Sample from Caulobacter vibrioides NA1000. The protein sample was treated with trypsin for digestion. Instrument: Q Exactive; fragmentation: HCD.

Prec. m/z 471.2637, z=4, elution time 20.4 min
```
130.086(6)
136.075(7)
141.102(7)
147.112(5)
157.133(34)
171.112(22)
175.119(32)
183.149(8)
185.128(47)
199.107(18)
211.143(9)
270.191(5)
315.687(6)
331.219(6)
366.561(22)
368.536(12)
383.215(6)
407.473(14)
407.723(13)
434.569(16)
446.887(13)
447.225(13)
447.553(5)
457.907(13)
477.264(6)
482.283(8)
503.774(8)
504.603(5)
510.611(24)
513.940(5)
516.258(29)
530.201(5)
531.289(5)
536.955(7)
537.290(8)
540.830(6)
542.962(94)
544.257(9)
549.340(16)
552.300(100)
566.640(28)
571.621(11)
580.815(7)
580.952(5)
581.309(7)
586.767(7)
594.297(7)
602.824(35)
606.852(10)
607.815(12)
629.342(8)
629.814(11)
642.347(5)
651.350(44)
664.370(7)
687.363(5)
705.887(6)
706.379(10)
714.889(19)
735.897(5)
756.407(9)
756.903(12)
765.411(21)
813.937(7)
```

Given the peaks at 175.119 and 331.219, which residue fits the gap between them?
The gap equals 156.100 and corresponds to arginine (R), which has a residue mass of 156.101.

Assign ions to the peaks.
mz,ion
175.119,y1 +R
331.219,y2 +R
549.340,y9(2+)
366.561,y9(3+)
606.852,y10(2+) +D
664.370,y11(2+) +D
714.889,y12(2+) +T
765.411,y13(2+) +T
510.611,y13(3+)
813.937,y14(2+) +P
542.962,y14(3+)
407.473,y14(4+)
566.640,y15(3+) +A
185.128,b2 +LA
540.830,y9-17(2+)
705.887,y12-18(2+)
706.379,y12-17(2+)
756.407,y13-18(2+)
756.903,y13-17(2+)
602.824,b12-18(2+)
157.133,a2
171.112,int PT-28
183.149,int LP-28
199.107,int PT
211.143,int LP
270.191,int RL
407.723,y14(4+)+i

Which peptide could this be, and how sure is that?
LAAPTTDDARLPMVVRR (0.99)